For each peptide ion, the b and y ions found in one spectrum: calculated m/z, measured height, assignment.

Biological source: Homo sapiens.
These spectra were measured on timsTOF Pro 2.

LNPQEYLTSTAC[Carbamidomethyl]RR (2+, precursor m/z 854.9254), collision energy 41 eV
	453.246(67) "b4"
	750.368(75) "y6"
	858.436(100) "b7"
	964.499(72) "y8"
	1481.717(61) "y12"

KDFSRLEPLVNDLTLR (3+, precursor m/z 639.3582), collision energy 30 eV
	487.259(39) "b8^2+"
	502.335(33) "y4"
	520.809(100) "y9^2+"
	543.801(77) "b9^2+"
	707.870(85) "b12^2+"
	731.405(17) "y6"
	830.473(17) "y7"
	894.486(86) "y15^2+"

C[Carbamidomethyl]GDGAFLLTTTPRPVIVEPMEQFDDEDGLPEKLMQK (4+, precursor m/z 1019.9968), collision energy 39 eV
	218.059(27) "b2"
	333.086(35) "b3"
	390.108(86) "b4"
	461.145(72) "b5"
	522.299(100) "y9^2+"
	608.213(51) "b6"
	644.334(37) "y11^2+"
	721.297(51) "b7"
	776.433(33) "y6"
	793.903(28) "b15^2+"
	834.381(56) "b8"
	873.486(28) "y7"
	1075.493(58) "y18^2+"
	1158.619(32) "y10"
	1246.090(35) "y21^2+"
	1287.661(13) "y11"
	1344.151(33) "y23^2+"

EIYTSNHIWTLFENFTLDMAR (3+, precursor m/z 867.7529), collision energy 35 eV
	243.134(19) "b2"
	427.215(39) "y7^2+"
	484.237(33) "y8^2+"
	492.223(50) "y4"
	548.758(83) "y9^2+"
	594.277(14) "b5"
	605.308(33) "y5"
	622.292(42) "y10^2+"
	623.299(71) "b10^2+"
	679.841(71) "b11^2+"
	706.355(74) "y6"
	817.896(33) "b13^2+"
	822.398(100) "y13^2+"
	853.424(15) "y7"
	948.452(15) "b15^2+"
	958.463(58) "b8"
	967.467(64) "y8"
	1048.007(29) "y17^2+"
	1096.509(36) "y9"
	1098.531(93) "y18^2+"
	1144.542(14) "b9"
	1180.062(61) "y19^2+"
	1236.604(32) "y20^2+"
	1243.578(31) "y10"
	1245.590(28) "b10"
	1358.674(54) "b11"
	1634.785(32) "b13"

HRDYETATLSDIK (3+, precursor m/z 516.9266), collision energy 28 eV
	260.197(44) "y2"
	286.632(35) "b4^2+"
	294.167(35) "b2"
	351.154(90) "b5^2+"
	375.224(59) "y3"
	401.678(100) "b6^2+"
	409.194(51) "b3"
	437.196(55) "b7^2+"
	462.256(45) "y4"
	487.720(30) "b8^2+"
	544.262(85) "b9^2+"
	572.258(49) "b4"
	575.340(68) "y5"
	645.292(15) "b11^2+"
	676.388(66) "y6"
	701.300(59) "b5"
	706.357(57) "y12^2+"
	747.425(40) "y7"
	802.348(60) "b6"
	873.385(38) "b7"

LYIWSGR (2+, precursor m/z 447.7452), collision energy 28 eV
	232.140(22) "y2"
	277.155(59) "b2"
	319.172(44) "y3"
	505.252(85) "y4"
	618.336(100) "y5"
	781.399(33) "y6"

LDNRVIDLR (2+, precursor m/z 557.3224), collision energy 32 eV
	288.203(78) "y2"
	499.262(37) "b4"
	516.314(8) "y4"
	598.331(100) "b5"
	711.415(8) "b6"
	826.442(30) "b7"
	939.526(27) "b8"

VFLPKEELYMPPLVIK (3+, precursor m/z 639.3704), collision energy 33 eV
	333.731(31) "y6^2+"
	359.265(16) "y3"
	360.228(29) "b3"
	399.251(6) "y7^2+"
	537.325(22) "y9^2+"
	569.402(6) "y5"
	666.455(100) "y6"
	714.419(40) "b6"
	778.941(29) "y13^2+"
	797.495(22) "y7"
	843.461(14) "b7"
	956.545(5) "b8"
	960.559(11) "y8"
	1073.643(6) "y9"
	1119.609(11) "b9"
	1202.685(6) "y10"
	1331.728(14) "y11"

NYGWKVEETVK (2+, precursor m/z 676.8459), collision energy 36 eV
	147.113(75) "y1"
	246.181(39) "y2"
	278.114(19) "b2"
	335.135(56) "b3"
	347.229(86) "y3"
	476.271(84) "y4"
	521.214(53) "b4"
	605.314(61) "y5"
	704.383(53) "y6"
	748.378(16) "b6"
	832.477(16) "y7"
	1006.463(53) "b8"
	1018.557(100) "y8"
	1075.578(91) "y9"
	1107.510(19) "b9"

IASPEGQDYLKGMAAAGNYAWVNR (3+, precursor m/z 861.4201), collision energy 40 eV
	272.160(21) "b3"
	498.256(19) "b5"
	574.310(38) "y4"
	645.347(42) "y5"
	808.410(100) "y6"
	811.417(43) "y15^2+"
	922.453(70) "y7"
	950.462(19) "y17^2+"
	979.474(25) "y8"
	1043.002(83) "y19^2+"
	1050.512(94) "y9"
	1121.549(74) "y10"
	1147.549(45) "b22^2+"
	1156.050(68) "y21^2+"
	1192.586(19) "y11"
	1235.084(21) "y23^2+"

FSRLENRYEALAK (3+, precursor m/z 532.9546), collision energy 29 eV
	218.150(9) "y2"
	235.108(22) "b2"
	347.692(57) "y6^2+"
	391.209(33) "b3"
	452.243(35) "b7^2+"
	482.764(45) "y8^2+"
	531.314(36) "y5"
	598.296(84) "b9^2+"
	633.336(38) "b5"
	633.815(78) "b10^2+"
	690.357(100) "b11^2+"
	694.377(48) "y6"
	725.875(75) "b12^2+"